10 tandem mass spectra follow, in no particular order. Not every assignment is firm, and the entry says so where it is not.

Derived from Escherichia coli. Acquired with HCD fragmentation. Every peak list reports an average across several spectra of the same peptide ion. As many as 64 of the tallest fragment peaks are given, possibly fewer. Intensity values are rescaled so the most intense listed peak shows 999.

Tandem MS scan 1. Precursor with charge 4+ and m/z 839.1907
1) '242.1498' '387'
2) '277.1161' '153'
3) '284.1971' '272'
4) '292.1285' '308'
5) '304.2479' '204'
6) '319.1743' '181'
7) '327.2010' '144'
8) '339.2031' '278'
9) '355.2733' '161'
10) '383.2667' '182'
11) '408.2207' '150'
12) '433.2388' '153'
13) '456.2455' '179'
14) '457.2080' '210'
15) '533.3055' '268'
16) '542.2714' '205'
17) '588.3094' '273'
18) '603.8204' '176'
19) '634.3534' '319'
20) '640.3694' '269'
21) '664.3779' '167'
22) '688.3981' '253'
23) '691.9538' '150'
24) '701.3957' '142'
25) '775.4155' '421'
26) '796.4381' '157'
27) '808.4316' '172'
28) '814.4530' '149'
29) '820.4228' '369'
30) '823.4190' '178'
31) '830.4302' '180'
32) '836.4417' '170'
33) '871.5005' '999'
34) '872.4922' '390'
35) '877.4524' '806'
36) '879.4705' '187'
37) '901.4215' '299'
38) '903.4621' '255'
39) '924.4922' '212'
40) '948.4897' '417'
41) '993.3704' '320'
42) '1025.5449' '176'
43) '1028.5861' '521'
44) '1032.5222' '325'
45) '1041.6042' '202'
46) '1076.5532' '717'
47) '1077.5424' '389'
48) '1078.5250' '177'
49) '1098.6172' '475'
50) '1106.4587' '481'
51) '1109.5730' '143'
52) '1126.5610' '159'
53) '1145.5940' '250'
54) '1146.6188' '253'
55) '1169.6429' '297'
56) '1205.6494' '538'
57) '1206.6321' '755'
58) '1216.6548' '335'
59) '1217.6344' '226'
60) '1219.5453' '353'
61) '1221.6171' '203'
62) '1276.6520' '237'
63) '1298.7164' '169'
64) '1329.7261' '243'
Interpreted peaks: 688.3981 [y6], 775.4155 [y7], 903.4621 [y8], 1032.5222 [y9], 1145.5940 [y10], 1216.6548 [y11], 1329.7261 [y12], 456.2455 [b5], 640.3694 [b7], 820.4228 [y15-H2O++], 877.4524 [y16-H2O++], 1205.6494 [b12-H2O], 1206.6321 [b12-NH3], 327.2010 [int. AAIA]
Interpretation: AEIAAIALNPQMPDFNNTILALEQSGELLTR [0.90]
Formula: C147H241N39O48S

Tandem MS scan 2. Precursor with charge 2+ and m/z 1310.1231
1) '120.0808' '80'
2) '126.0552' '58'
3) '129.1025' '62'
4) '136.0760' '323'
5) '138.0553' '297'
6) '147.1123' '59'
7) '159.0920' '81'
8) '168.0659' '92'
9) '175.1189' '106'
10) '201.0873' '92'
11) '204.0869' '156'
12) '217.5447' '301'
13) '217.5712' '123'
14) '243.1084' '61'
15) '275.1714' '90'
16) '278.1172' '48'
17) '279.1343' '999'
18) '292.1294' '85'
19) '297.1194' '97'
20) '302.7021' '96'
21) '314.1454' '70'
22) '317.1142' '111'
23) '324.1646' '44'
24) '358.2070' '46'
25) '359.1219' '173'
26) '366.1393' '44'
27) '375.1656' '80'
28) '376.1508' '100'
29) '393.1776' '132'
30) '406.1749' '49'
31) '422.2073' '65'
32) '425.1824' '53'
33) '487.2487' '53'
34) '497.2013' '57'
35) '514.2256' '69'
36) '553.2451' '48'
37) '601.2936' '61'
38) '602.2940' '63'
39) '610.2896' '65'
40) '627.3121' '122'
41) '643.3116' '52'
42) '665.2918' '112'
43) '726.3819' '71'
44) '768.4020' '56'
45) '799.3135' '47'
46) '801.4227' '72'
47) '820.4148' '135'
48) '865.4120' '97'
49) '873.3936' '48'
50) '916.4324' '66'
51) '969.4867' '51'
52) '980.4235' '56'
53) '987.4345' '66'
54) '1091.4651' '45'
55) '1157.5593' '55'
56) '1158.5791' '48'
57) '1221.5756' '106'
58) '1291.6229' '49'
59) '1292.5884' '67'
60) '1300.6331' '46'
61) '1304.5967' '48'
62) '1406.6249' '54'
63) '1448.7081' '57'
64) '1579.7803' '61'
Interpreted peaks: 147.1123 [y1], 275.1714 [y3], 422.2073 [y4], 665.2918 [y6], 865.4120 [y8], 980.4235 [y9], 1221.5756 [y11], 1448.7081 [y14], 201.0873 [b2], 514.2256 [b5], 627.3121 [b6], 726.3819 [b7], 129.1025 [y1-H2O], 358.2070 [y4-CH4SO], 487.2487 [y5-CH4SO], 601.2936 [y6-CH4SO], 801.4227 [y8-CH4SO], 916.4324 [y9-CH4SO], 1091.4651 [y10-NH3], 497.2013 [b5-NH3], 610.2896 [b6-NH3]
Interpretation: AEGQQLVN[Deamidated]QAMGGILQDSINEM[Oxidation]GAK [0.99]
Formula: C107H179N31O41S2

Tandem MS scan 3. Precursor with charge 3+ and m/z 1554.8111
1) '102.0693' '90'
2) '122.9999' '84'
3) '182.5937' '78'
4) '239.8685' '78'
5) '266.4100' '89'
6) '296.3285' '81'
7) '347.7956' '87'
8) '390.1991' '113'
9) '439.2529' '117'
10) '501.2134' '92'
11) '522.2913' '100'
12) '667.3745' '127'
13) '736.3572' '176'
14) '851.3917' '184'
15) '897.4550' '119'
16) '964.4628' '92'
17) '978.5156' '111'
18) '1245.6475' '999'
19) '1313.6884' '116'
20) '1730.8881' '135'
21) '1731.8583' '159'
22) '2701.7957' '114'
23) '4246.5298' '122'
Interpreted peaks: 390.1991 [y3], 736.3572 [y6], 851.3917 [y7], 964.4628 [y8], 1245.6475 [y11], 1730.8881 [y16], 667.3745 [b7], 897.4550 [b9], 1313.6884 [b13], 501.2134 [y4-NH3], 978.5156 [b10-H2O], 439.2529 [int. PLVE]
Interpretation: AAQSPLVETVFVAPGN[Deamidated]AGTALEPALQN[Deamidated]VAIGVTDIPALLDFAQNEK [0.60]

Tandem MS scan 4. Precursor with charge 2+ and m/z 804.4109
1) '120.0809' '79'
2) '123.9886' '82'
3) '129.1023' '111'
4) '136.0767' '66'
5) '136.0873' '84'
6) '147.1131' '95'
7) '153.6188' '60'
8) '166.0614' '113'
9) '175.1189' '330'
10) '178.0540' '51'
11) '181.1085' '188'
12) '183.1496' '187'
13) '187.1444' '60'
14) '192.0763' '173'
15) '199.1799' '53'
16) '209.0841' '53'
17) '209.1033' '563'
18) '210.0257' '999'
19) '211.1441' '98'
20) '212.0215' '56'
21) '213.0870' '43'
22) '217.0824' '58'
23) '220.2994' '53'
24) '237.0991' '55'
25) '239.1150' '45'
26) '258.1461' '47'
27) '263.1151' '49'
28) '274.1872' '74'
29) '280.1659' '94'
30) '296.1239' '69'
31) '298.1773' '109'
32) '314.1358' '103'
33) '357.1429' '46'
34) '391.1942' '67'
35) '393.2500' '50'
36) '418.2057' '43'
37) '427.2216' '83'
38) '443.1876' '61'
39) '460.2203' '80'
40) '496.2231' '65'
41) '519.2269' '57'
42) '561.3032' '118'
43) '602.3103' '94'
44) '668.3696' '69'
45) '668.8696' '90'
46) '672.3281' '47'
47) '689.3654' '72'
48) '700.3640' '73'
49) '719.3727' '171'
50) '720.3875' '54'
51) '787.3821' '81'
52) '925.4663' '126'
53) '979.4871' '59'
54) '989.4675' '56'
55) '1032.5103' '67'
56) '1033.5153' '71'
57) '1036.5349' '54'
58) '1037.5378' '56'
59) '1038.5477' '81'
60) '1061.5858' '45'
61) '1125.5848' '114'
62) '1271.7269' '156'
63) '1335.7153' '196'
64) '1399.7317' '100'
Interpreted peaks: 175.1189 [y1], 274.1872 [y2], 672.3281 [y6], 989.4675 [y9], 1399.7317 [y13], 700.3640 [y13++], 209.1033 [b2], 925.4663 [y9-CH4SO], 1038.5477 [y10-CH4SO], 1125.5848 [y11-CH4SO], 1335.7153 [y13-CH4SO], 668.3696 [y13-CH4SO++], 181.1085 [a2], 258.1461 [int. SLG], 280.1659 [int. PLS-H2O], 298.1773 [int. PLS], 668.8696 [y13-CH4SO++ isotope]
Interpretation: AHPLSLGM[Oxidation]LGM[Oxidation]HGVR [0.90]
Formula: C68H114N22O19S2

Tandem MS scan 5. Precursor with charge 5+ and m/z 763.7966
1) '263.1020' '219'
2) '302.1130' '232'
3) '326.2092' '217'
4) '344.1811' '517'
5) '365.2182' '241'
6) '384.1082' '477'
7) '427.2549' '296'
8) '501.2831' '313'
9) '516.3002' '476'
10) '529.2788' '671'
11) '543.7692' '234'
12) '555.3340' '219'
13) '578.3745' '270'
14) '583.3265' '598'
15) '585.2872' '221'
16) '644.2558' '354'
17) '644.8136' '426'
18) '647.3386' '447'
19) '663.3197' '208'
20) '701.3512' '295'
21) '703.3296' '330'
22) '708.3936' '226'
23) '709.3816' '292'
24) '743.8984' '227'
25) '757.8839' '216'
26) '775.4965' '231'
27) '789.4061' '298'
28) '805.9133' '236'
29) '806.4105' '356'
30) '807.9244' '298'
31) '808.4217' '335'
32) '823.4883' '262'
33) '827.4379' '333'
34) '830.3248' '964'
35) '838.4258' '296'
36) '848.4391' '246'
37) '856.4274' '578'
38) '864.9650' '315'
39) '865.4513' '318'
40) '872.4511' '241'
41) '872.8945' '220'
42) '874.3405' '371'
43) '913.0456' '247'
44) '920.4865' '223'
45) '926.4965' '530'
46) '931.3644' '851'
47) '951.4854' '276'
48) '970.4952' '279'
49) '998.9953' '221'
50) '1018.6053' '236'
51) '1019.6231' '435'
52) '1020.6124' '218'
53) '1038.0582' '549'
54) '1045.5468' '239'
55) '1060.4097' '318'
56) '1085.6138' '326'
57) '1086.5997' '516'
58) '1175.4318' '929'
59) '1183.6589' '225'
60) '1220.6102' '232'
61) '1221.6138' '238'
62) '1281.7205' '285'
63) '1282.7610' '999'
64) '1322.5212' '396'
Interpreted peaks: 516.3002 [y4], 647.3386 [y5], 789.4061 [y7], 1086.5997 [y10], 1038.0582 [y20++], 701.3512 [y6-NH3]
Interpretation: AC[Carbamidomethyl]LNDAVELAPGDTTLVPTGLAIHIADPSLAAMMLPR [0.60]

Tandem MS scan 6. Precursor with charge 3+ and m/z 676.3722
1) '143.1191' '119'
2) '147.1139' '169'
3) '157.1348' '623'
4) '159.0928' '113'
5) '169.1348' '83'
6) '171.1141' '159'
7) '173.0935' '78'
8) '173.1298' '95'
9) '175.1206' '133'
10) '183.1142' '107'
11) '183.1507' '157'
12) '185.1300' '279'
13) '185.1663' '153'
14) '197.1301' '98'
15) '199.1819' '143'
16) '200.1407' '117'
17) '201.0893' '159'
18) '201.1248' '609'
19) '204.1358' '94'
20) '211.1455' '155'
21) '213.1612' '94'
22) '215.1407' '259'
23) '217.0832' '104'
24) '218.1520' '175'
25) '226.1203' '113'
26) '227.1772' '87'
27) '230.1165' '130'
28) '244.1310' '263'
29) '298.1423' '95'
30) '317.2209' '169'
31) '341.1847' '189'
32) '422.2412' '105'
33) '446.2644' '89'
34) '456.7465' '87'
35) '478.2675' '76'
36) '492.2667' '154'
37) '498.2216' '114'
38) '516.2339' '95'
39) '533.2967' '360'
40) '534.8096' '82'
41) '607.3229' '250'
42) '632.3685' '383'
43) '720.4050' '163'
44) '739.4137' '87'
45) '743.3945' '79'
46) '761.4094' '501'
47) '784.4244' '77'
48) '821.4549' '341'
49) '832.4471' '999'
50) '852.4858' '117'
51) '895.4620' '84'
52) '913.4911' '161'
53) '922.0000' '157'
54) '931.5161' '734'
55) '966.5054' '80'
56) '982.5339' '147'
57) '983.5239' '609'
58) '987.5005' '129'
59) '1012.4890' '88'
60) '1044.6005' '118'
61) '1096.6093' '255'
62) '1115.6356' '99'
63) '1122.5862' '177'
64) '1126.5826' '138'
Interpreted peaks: 147.1139 [y1], 218.1520 [y2], 317.2209 [y3], 446.2644 [y4], 533.2967 [y5], 632.3685 [y6], 761.4094 [y7], 832.4471 [y8], 931.5161 [y9], 1044.6005 [y10], 1115.6356 [y11], 922.0000 [y17++], 185.1300 [b2], 784.4244 [b7], 456.7465 [b8++], 983.5239 [b9], 492.2667 [b9++], 1096.6093 [b10], 200.1407 [y2-H2O], 201.1248 [y2-NH3], 743.3945 [y7-H2O], 895.4620 [b8-NH3], 966.5054 [b9-NH3], 157.1348 [a2], 143.1191 [int. VA-CO], 171.1141 [int. VA], 173.0935 [int. AE-CO], 185.1663 [int. IV-CO], 201.0893 [int. AE], 213.1612 [int. IV], 217.0832 [int. SE], 244.1310 [int. DK]
Interpretation: ALN[Deamidated]LQDKQAIVAEVSEVAK [0.99]
Formula: C88H151N23O31

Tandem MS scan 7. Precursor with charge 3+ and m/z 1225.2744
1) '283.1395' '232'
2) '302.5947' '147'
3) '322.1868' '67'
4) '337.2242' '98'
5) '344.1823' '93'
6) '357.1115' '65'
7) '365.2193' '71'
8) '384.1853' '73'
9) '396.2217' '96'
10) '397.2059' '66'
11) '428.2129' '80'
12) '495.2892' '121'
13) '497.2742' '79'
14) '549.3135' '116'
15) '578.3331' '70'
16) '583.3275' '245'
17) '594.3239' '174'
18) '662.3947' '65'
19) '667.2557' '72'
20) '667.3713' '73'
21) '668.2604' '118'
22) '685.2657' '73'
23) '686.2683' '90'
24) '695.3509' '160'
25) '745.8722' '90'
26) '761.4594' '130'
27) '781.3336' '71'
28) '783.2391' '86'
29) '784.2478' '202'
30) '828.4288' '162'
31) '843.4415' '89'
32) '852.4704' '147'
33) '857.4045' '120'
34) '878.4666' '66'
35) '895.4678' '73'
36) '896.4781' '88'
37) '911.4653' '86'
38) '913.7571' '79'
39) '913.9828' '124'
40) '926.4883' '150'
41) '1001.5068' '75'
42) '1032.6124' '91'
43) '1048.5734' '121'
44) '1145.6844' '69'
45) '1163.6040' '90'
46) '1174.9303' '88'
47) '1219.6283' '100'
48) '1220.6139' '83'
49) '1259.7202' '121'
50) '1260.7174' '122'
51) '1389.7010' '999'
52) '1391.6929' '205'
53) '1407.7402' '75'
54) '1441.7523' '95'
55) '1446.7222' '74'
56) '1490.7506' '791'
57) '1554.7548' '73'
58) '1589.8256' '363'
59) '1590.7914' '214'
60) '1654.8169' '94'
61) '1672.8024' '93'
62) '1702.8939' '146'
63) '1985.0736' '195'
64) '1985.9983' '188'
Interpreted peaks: 322.1868 [y2], 549.3135 [y4], 662.3947 [y5], 761.4594 [y6], 1048.5734 [y9], 1163.6040 [y10], 1389.7010 [y12], 695.3509 [y12++], 1490.7506 [y13], 745.8722 [y13++], 1589.8256 [y14], 1702.8939 [y15], 1985.9983 [y18], 911.4653 [b9], 843.4415 [y15-NH3++], 878.4666 [y16-H2O++], 384.1853 [int. NTPA], 397.2059 [int. PN[Deamidated]AL], 495.2892 [int. PALVN], 594.3239 [int. PNTPAL]
Interpretation: AM[Oxidation]PNTPALVNAGM[Oxidation]TSVTPN[Deamidated]ALVTPEDTADVLNIFR [0.45] or AM[Oxidation]PNTPALVN[Deamidated]AGM[Oxidation]TSVTPNALVTPEDTADVLNIFR [0.40]
These differ only in where the modification sits.

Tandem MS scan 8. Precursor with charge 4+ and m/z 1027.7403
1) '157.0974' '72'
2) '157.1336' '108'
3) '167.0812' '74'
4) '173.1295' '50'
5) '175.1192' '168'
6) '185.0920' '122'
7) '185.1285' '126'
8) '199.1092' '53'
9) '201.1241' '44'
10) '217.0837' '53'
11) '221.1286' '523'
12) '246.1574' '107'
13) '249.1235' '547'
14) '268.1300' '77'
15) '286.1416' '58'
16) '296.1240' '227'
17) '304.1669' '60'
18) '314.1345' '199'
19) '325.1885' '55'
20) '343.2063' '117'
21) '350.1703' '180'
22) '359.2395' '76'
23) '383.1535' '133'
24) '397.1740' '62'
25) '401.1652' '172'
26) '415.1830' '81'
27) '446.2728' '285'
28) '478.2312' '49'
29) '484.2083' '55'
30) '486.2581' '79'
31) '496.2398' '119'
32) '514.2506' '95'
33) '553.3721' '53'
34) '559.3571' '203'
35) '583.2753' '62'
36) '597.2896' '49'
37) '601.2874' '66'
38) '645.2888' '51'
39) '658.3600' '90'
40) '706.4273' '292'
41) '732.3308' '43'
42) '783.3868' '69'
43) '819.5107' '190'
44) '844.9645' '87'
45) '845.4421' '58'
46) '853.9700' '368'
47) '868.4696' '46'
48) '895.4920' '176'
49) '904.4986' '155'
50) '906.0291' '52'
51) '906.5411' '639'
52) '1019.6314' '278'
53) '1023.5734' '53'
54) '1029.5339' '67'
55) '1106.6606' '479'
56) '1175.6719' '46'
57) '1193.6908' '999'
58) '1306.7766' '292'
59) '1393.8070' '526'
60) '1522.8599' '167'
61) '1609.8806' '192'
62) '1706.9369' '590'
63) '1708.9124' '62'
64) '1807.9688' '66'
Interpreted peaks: 175.1192 [y1], 246.1574 [y2], 868.4696 [y8], 185.1285 [b2], 343.2063 [b4], 325.1885 [b4-H2O], 157.1336 [a2]
Interpretation: ALASIEDFNEAFGTHFSDEEVDTIGGLVM[Oxidation]QAFGHLPAR [0.60]

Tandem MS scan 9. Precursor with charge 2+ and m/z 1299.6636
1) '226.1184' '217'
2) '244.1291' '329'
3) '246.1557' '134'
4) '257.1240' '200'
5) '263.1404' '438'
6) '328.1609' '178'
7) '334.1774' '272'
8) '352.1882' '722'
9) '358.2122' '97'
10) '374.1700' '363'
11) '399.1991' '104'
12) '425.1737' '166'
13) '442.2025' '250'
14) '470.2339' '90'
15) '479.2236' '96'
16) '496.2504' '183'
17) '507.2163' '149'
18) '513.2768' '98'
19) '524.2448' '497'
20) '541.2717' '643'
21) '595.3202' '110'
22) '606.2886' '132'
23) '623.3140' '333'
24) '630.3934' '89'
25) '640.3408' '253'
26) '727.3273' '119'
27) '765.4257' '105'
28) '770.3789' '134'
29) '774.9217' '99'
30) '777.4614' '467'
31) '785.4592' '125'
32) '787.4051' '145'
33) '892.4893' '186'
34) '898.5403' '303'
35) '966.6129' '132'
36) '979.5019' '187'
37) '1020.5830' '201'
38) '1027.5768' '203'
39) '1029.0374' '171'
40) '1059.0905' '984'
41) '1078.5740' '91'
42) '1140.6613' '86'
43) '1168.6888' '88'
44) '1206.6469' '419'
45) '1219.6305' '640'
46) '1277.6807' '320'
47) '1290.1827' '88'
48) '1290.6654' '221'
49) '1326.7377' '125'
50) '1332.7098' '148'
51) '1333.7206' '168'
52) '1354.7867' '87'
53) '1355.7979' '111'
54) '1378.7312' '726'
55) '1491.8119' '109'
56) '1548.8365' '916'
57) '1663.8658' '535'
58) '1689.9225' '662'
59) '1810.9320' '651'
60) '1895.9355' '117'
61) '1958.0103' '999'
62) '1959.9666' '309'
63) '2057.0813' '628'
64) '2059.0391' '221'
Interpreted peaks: 246.1557 [y2], 630.3934 [y6], 777.4614 [y7], 892.4893 [y8], 1020.5830 [y9], 1206.6469 [y11], 1277.6807 [y12], 1378.7312 [y13], 1491.8119 [y14], 1548.8365 [y15], 774.9217 [y15++], 1663.8658 [y16], 1810.9320 [y17], 1958.0103 [y18], 979.5019 [y18++], 2057.0813 [y19], 1029.0374 [y19++], 1078.5740 [y20++], 257.1240 [b3], 328.1609 [b4], 1219.6305 [y23-H2O++], 425.1737 [b5-H2O], 524.2448 [b6-H2O], 623.3140 [b7-H2O], 770.3789 [b8-H2O], 1290.6654 [prec-H2O++], 244.1291 [int. KD]
Interpretation: AANAN[Deamidated]VVFFDGITAGEKDFSALIAR [0.99]
Formula: C117H180N30O37

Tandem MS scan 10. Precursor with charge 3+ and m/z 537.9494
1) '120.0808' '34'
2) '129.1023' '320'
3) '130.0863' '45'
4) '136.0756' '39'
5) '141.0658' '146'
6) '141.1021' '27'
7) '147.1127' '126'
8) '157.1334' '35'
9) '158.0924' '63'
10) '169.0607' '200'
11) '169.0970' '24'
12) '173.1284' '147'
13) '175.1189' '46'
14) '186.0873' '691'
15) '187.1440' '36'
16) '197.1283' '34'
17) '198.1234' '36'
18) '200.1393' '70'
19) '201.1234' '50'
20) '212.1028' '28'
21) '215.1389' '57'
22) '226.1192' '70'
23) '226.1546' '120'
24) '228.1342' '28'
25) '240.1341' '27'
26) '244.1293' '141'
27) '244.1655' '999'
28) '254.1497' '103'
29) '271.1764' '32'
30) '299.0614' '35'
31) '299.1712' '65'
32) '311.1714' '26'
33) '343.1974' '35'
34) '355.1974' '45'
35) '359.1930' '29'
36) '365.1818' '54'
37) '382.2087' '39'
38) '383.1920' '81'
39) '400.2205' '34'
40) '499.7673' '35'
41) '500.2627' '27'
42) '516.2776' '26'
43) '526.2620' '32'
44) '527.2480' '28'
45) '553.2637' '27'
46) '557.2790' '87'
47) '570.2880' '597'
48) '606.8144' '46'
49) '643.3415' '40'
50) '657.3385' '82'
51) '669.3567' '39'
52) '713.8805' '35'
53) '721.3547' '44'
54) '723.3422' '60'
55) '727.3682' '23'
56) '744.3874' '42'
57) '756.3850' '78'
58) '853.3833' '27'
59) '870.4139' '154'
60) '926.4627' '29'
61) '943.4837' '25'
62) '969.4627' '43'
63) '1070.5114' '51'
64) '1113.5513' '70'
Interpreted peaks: 147.1127 [y1], 244.1655 [y2], 359.1930 [y3], 570.2880 [y5], 669.3567 [y6], 756.3850 [y7], 499.7673 [y9++], 1113.5513 [y10], 557.2790 [y10++], 606.8144 [y11++], 657.3385 [y12++], 713.8805 [y13++], 186.0873 [b2], 299.1712 [b3], 400.2205 [b4], 943.4837 [b9], 129.1023 [y1-H2O], 130.0863 [y1-NH3], 226.1546 [y2-H2O], 553.2637 [y5-NH3], 169.0607 [b2-NH3], 382.2087 [b4-H2O], 383.1920 [b4-NH3], 926.4627 [b9-NH3], 158.0924 [a2], 271.1764 [a3], 173.1284 [int. TV-CO], 187.1440 [int. IT-CO], 197.1283 [int. VP], 200.1393 [int. NI-CO], 201.1234 [int. TV], 212.1028 [int. PN], 215.1389 [int. IT], 228.1342 [int. NI], 244.1293 [int. N[Deamidated]K], 311.1714 [int. VPN], 343.1974 [int. VN[Deamidated]K], 500.2627 [y9++ isotope]
Interpretation: ANITVN[Deamidated]KNSVPNDPK [0.95]
Formula: C68H114N20O25